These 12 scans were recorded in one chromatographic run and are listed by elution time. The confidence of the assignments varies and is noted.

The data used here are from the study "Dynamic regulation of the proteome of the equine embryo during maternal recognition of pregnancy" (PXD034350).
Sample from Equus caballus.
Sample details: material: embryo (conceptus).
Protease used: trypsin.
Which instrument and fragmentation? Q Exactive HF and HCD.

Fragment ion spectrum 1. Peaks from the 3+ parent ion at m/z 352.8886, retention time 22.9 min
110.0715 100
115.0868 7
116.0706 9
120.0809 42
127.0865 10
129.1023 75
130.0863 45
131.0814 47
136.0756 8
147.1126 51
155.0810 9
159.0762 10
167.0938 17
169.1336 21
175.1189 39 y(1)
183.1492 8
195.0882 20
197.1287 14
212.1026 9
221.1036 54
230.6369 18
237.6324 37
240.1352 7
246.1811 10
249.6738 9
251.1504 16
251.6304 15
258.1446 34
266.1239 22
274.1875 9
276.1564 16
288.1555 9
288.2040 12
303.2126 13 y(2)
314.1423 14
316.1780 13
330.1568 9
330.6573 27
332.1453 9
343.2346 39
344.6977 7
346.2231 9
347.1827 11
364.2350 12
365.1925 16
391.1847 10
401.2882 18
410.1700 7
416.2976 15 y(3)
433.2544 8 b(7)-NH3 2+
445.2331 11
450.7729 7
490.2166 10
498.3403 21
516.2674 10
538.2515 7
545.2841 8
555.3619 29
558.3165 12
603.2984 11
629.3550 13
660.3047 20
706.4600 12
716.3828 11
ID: KLND(+57.02)LIKR, long shot
Observed mass: 1055.644 Da

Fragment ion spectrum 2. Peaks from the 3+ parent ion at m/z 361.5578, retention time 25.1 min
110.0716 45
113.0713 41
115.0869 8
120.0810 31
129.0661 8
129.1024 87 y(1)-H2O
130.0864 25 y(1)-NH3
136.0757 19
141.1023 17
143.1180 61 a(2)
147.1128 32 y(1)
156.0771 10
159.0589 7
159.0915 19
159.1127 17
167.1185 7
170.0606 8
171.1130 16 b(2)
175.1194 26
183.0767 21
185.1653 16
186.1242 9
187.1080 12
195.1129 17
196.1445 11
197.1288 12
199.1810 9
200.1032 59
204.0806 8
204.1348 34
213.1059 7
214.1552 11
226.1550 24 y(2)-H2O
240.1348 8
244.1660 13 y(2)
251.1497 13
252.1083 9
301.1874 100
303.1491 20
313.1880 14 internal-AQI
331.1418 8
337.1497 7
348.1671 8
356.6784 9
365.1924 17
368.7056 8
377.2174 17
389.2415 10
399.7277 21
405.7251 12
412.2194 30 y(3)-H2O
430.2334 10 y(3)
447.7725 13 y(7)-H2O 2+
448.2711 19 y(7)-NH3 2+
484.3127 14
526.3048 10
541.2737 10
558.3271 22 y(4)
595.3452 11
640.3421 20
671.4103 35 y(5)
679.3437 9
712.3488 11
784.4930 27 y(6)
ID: VAQILKE(+57.02)PK, likely
Observed mass: 1081.652 Da

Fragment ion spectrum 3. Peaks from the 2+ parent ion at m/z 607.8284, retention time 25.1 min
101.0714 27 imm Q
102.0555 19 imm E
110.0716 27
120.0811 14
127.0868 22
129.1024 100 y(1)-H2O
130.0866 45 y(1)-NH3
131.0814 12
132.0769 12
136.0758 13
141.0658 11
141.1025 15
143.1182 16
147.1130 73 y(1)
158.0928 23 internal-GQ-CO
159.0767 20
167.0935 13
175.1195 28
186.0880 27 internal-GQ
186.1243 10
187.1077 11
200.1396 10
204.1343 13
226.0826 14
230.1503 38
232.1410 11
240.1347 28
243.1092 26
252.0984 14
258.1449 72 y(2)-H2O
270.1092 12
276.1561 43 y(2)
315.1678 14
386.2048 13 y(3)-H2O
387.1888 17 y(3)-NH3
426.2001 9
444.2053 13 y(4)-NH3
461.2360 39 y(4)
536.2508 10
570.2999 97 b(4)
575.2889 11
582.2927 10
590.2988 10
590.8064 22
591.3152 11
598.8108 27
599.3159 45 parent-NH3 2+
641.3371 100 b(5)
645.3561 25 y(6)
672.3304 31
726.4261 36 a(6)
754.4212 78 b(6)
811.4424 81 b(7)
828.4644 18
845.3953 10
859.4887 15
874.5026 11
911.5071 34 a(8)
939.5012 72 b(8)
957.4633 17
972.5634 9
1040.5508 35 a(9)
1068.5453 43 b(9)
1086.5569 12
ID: (+57.02)-RQLDALGQEK, toss-up; RQLD(+57.02)ALGQEK, long shot
Observed mass: 1213.642 Da

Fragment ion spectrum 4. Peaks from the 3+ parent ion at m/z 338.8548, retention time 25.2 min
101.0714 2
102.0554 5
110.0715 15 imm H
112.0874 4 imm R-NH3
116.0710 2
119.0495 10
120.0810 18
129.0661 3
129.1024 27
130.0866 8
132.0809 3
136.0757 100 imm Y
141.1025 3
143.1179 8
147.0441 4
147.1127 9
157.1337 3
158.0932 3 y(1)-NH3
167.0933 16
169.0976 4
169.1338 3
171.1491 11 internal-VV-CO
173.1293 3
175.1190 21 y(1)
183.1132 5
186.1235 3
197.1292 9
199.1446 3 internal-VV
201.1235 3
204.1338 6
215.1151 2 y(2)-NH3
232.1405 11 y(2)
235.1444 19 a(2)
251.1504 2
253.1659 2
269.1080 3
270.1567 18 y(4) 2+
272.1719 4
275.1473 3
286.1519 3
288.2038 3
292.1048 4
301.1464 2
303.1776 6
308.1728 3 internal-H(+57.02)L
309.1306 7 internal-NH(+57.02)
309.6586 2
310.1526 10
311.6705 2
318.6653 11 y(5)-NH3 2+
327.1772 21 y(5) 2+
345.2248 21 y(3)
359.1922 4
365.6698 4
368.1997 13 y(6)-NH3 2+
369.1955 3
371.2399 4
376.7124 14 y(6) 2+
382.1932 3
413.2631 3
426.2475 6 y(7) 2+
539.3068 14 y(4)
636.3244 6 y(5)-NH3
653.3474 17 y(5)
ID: YVVNH(+57.02)LGR, very likely
Observed mass: 1013.543 Da

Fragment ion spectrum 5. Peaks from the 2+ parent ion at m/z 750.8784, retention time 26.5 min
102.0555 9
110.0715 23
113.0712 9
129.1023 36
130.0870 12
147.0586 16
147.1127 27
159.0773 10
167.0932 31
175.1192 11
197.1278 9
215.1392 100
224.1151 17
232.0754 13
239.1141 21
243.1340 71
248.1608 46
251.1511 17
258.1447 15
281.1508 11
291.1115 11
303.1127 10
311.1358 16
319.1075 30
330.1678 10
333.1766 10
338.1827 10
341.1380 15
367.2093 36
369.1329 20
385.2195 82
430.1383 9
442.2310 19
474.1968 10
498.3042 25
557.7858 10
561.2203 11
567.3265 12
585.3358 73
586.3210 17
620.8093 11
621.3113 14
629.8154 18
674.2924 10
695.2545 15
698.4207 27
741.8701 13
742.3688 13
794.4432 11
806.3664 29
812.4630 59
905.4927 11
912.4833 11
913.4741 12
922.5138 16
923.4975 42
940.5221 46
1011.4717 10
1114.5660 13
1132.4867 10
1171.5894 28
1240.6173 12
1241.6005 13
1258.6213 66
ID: unassigned
Observed mass: 1499.742 Da

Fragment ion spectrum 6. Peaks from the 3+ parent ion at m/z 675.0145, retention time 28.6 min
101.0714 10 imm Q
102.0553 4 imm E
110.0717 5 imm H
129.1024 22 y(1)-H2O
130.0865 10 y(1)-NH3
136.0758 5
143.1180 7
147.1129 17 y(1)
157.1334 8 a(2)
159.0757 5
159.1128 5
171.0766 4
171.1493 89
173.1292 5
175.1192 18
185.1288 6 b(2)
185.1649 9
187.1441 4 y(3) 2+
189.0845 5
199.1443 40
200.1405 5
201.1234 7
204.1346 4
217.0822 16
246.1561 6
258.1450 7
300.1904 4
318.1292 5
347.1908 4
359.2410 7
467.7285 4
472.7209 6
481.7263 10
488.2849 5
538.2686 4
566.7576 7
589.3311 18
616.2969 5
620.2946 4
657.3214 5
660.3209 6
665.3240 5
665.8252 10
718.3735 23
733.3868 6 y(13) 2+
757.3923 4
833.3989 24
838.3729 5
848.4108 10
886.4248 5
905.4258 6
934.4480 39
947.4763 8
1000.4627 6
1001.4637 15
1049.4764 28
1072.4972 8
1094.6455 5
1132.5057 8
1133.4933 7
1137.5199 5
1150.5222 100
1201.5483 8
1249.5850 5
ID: LAQDEEGNASLQQHQLIK at M+1, likely; KTGASLTQC(+57.02)FHQTLTMAK, long shot
Observed mass: 2022.022 Da (M+1 peak)

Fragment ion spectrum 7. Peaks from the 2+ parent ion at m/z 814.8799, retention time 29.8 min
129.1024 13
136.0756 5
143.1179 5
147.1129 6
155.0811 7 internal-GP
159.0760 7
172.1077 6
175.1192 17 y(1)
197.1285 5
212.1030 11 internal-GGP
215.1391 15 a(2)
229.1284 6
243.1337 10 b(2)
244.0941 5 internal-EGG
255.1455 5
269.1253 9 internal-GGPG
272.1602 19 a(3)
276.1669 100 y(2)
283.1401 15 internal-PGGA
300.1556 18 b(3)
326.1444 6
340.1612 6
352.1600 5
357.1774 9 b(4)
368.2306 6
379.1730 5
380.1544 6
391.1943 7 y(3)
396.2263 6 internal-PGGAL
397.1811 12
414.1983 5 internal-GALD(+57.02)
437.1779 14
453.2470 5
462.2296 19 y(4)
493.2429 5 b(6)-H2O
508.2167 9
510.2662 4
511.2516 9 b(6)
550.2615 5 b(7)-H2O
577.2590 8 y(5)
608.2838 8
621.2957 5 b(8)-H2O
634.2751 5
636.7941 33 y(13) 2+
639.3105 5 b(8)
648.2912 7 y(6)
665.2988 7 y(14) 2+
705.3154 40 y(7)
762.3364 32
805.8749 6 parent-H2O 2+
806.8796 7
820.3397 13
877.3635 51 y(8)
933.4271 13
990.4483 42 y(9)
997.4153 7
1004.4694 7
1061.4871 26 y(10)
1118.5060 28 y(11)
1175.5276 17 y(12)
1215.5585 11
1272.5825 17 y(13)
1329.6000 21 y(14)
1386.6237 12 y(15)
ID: LEGGPGGALD(+57.02)GADADTR, likely
Observed mass: 1627.745 Da

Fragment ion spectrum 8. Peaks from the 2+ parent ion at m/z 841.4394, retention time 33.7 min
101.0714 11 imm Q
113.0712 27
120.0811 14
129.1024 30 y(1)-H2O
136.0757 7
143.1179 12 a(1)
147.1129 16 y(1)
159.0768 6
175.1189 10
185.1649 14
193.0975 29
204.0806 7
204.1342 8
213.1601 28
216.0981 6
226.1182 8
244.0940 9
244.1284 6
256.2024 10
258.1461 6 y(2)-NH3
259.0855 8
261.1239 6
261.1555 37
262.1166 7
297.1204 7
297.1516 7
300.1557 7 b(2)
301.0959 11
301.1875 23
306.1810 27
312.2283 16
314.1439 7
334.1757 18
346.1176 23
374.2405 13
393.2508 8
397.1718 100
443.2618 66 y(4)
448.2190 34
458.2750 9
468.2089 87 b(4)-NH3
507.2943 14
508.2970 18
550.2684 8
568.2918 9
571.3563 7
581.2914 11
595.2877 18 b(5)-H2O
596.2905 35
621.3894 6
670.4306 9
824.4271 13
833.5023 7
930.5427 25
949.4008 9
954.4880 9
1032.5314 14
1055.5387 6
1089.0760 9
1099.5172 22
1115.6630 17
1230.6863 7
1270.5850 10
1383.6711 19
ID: (+57.02)-LEQGQAIDDLVPAQK, long shot; LE(+57.02)QGQAIDDLVPAQK, long shot
Observed mass: 1680.864 Da

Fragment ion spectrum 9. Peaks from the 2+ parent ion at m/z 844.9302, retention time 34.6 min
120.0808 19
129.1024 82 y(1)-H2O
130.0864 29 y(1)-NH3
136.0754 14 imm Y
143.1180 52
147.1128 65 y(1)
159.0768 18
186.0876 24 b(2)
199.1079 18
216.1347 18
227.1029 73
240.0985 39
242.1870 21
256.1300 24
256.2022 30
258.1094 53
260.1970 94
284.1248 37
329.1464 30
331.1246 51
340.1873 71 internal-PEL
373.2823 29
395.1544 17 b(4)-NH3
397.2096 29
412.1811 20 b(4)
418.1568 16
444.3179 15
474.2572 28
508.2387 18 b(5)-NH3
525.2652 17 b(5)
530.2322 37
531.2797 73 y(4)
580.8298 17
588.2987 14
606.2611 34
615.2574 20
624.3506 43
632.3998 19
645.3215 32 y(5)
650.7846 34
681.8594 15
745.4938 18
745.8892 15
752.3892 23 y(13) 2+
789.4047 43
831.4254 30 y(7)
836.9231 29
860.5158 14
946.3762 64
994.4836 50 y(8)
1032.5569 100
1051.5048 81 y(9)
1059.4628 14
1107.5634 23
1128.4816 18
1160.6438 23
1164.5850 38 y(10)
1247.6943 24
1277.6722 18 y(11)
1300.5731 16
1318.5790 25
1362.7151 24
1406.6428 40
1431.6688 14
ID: ANPELLGYSVNPTE(+57.02)K, likely
Observed mass: 1687.846 Da

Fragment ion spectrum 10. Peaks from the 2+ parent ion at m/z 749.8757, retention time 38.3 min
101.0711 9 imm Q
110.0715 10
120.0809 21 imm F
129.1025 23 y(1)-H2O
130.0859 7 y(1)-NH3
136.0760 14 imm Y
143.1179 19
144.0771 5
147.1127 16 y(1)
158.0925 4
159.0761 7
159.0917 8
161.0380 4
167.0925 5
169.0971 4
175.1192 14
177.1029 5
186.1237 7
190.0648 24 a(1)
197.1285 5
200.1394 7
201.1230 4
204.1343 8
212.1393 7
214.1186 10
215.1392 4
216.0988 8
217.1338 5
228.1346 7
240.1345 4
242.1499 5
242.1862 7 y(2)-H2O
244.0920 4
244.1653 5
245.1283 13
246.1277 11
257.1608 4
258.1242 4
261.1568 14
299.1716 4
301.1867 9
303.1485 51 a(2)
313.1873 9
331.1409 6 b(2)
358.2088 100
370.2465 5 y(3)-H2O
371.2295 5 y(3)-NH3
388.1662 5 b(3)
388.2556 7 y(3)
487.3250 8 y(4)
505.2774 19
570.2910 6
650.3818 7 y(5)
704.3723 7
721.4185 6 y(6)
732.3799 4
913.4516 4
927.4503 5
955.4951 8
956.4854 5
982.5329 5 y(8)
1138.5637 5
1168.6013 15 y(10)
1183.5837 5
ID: (+57.02)-C(+57.02)IGENFAYVQIK, likely
Observed mass: 1497.737 Da

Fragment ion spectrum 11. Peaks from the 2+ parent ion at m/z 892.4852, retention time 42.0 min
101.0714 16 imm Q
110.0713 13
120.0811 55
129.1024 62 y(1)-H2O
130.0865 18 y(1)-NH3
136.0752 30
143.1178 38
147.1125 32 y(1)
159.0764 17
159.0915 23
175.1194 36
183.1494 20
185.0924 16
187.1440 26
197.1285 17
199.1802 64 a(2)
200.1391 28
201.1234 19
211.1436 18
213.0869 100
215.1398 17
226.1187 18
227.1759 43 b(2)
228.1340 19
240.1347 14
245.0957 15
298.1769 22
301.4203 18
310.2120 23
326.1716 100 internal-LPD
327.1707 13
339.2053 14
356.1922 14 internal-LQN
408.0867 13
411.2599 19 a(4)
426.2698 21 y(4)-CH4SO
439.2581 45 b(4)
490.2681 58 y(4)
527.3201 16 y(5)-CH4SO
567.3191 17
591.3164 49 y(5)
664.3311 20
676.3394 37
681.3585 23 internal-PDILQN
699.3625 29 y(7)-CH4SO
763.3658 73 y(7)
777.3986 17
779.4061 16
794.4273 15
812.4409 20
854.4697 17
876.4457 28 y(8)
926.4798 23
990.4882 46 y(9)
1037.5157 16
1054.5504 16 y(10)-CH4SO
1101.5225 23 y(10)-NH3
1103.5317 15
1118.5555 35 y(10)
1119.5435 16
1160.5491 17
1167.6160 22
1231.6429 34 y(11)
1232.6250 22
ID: ILPDILQNIGDTPM(+15.99)VK at M+1, near certain
Source protein: Cystathionine beta-synthase (LOC100146156, A0A9R8NCK6); Observed mass: 1782.956 Da (M+1 peak)

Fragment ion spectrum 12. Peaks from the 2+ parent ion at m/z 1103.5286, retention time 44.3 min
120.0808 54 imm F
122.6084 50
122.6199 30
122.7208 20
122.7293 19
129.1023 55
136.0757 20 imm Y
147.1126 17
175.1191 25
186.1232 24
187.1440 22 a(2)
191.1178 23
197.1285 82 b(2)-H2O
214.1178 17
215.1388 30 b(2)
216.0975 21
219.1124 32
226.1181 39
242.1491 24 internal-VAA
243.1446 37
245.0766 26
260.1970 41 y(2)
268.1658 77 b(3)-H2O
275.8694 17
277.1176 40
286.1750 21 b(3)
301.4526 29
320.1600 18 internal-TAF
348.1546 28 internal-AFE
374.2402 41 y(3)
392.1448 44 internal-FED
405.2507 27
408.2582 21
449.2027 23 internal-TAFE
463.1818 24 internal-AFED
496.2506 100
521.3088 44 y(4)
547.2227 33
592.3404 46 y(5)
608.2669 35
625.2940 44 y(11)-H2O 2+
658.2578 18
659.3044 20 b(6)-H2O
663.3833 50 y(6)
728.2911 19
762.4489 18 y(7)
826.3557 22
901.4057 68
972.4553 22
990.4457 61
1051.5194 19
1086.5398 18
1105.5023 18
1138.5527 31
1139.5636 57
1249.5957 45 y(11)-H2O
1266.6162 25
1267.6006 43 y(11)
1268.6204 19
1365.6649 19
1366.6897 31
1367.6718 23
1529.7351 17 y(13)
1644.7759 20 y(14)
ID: ITAFEDYVQS(+27.99)M(+15.99)DVAAFNKI, very likely
Source protein: Eukaryotic translation elongation factor 1 beta 2 (EEF1B2, F6X756); Observed mass: 2205.043 Da